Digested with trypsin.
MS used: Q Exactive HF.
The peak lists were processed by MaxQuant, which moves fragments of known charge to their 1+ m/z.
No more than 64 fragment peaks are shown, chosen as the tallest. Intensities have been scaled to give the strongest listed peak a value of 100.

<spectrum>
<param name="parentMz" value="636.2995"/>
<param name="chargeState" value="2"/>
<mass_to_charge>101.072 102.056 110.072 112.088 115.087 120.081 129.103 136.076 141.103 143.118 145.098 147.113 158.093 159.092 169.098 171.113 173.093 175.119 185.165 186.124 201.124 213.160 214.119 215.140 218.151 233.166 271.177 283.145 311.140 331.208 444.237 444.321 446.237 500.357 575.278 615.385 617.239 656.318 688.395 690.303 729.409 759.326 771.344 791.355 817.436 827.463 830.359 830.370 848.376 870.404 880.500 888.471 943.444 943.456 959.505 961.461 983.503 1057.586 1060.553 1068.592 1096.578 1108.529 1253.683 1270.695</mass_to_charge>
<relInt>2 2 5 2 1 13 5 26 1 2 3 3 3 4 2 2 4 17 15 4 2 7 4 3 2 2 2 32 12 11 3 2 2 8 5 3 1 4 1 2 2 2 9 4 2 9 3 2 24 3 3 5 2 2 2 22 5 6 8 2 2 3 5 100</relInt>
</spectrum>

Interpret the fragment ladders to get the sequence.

Taking the precursor at m/z 636.2995 with its charge of 2+, we get a neutral mass of 1270.584 Da.

Series: y; read from: C-terminus; start: water plus a proton (19.018):
y1 175.119: +156.101 = R
y 331.208: +156.089 = tentatively R, or G + V, order unknown
y 446.237: +115.029 = D
y 575.278: +129.041 = E
y 690.303: +115.025 = D
y 791.355: +101.052 = T
y 848.376: +57.021 = G
y 961.461: +113.085 = L/I
y 1108.529: +147.068 = F
Subtract the last y ion from the whole peptide (MH+): 163.06 = Y

So far the sequence reads YFLGTDED(156.089 Da)R, with masses in place of the unread parts. Any L could be I.

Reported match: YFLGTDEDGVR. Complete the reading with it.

GV weighs 156.090, for the gap of 156.089.
Peptide mass: 1270.583 Da (calculated).

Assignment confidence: 0.99
Explained peaks: imm E 102.056, imm R-NH3 112.088, imm F 120.081, imm Y 136.076, int(LG-CO) 143.118, y1-NH3 158.093, int(LG) 171.113, y1 175.119, a2 283.145, b2 311.140, y3 331.208, y4 446.237, y5 575.278, y6 690.303, y7 791.355, y8-H2O 830.359, y8 848.376, y9-H2O 943.444, y9 961.461, y10 1108.529